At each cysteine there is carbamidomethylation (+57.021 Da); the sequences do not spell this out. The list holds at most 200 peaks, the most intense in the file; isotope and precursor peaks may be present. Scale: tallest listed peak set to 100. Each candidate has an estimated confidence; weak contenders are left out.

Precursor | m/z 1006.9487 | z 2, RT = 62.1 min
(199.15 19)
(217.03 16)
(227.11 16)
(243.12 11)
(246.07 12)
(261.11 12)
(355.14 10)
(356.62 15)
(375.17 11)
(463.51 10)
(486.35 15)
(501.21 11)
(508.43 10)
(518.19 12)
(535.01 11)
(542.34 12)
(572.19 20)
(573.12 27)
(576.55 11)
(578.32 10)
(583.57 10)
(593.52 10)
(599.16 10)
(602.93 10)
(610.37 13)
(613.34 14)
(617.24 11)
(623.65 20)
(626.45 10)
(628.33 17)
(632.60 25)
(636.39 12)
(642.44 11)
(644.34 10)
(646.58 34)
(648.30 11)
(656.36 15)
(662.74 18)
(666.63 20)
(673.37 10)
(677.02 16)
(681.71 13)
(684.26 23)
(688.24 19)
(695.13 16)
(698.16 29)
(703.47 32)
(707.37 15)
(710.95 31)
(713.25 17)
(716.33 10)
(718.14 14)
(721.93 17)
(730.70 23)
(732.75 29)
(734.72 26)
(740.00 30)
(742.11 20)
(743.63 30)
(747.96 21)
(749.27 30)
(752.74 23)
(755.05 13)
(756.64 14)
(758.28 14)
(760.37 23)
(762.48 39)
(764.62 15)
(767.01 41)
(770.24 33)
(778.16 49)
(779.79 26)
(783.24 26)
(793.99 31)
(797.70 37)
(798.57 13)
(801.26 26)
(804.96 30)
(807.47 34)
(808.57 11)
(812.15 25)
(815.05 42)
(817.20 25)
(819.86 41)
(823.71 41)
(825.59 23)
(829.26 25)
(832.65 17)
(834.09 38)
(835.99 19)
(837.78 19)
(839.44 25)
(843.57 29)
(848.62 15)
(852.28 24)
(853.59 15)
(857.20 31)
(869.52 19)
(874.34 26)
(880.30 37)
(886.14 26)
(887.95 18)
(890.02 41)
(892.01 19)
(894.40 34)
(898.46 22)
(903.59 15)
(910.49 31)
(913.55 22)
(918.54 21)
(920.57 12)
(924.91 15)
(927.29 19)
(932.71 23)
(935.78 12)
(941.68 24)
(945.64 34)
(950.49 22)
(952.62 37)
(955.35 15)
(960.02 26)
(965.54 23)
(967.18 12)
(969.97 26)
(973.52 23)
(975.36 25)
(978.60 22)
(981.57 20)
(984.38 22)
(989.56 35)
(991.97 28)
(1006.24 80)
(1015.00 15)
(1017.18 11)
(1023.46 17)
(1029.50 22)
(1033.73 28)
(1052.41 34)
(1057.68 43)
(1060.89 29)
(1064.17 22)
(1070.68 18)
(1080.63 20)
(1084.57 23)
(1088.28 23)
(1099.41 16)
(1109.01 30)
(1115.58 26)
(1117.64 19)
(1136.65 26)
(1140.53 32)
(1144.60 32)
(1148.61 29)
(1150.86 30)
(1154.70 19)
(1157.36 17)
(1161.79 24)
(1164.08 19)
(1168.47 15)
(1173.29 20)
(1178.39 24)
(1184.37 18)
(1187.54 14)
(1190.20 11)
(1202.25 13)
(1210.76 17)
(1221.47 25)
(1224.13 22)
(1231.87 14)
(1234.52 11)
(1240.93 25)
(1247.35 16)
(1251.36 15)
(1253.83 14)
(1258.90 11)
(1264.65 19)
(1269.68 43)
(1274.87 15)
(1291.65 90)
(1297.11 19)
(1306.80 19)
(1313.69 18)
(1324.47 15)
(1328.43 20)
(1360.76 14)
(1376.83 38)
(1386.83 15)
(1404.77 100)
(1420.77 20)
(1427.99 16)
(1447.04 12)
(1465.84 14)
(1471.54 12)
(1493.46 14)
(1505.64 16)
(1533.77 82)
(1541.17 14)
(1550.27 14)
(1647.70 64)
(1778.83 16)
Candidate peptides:
1. LLEECVERDFIENMES	very strong
Molecular formula: C84H133N21O32S2
Error: -1.9 ppm
Cleavages seen: 9 of 15
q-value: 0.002
Protein match: Protein DOP1B (DOP1B, A0ABM5FXS8)
Organism: Pogona vitticeps
Observed mass: 2011.883 Da
Matched peaks: {"199.15": "a2", "646.58": "b10^2", "869.52": "y7", "890.02": "b14^2", "984.38": "y8", "1029.50": "b8", "1140.53": "y9", "1144.60": "b9", "1269.68": "y10", "1291.65": "b10", "1404.77": "b11", "1533.77": "b12", "1647.70": "b13", "1778.83": "b14"}

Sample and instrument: This sample is of Pogona vitticeps origin. Enzyme: trypsin. Instrument = Orbitrap Fusion Lumos. Fragment m/z values are accurate only to about 0.5.